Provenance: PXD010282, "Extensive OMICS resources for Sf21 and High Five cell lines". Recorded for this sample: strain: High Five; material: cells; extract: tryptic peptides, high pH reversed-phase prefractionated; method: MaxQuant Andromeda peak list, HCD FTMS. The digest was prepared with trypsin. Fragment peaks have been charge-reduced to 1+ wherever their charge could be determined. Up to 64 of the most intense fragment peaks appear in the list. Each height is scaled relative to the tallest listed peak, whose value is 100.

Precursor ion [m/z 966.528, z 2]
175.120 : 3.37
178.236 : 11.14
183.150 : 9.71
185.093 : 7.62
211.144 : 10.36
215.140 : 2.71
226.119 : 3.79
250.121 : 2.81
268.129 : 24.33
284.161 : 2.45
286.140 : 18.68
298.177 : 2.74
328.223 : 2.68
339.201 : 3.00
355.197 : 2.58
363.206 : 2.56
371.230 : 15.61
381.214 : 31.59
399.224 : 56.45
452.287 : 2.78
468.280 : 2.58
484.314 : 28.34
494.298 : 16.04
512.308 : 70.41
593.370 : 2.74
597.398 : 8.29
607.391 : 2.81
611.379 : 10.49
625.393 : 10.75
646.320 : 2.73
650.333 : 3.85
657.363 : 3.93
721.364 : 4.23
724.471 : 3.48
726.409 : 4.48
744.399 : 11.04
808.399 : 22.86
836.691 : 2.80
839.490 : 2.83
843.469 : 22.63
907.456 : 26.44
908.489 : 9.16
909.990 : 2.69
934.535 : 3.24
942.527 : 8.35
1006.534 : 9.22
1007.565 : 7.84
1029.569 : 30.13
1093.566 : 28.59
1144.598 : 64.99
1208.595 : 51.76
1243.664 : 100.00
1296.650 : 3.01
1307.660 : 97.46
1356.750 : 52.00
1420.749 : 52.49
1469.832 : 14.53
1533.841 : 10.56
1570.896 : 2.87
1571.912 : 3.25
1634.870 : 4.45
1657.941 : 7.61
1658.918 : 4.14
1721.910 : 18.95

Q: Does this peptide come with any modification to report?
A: Yes. To report: oxidation on M15.

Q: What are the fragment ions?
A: {"y1": 175.120, "y5": 650.333, "y6": 721.364, "y7": 808.399, "y8": 907.456, "y9": 1006.534, "y10": 1093.566, "y11": 1208.595, "y12": 1307.660, "y13": 1420.749, "y14": 1533.841, "y15": 1634.870, "y16": 1721.910, "y17++": 909.990, "b2": 211.144, "b3": 298.177, "b4": 399.224, "b5": 512.308, "b6": 625.393, "b7": 724.471, "b8": 839.490, "y7-CH4SO": 744.399, "y8-CH4SO": 843.469, "y10-CH4SO": 1029.569, "y11-CH4SO": 1144.598, "y12-CH4SO": 1243.664, "y13-CH4SO": 1356.750, "y14-CH4SO": 1469.832, "b4-H2O": 381.214, "b5-H2O": 494.298, "b6-H2O": 607.391, "b10-H2O": 1007.565, "a2": 183.150, "a4": 371.230, "a5": 484.314, "a6": 597.398, "precursor-CH4SO++": 934.535, "int. PS": 185.093, "int. TL": 215.140, "int. PST-H2O": 268.129, "int. PST": 286.140, "int. TLI": 328.223, "int. PSTLIV": 611.379}

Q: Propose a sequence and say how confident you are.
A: IPSTLIVDSVVSALM[Oxidation]NTR (prob. 0.99)

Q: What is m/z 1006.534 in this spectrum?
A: At m/z 1006.534: y9, corresponding to the last 9 residues (VVSALMNTR), charge 1+.

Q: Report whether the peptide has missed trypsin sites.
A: Count: 0.

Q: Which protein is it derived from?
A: Methylthioribose-1-phosphate isomerase (LOC113500626, A0A7E5W9F6, Trichoplusia ni), residues 219 to 236.

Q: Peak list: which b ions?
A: b2, b3, b4, b5, b6, b7 and b8.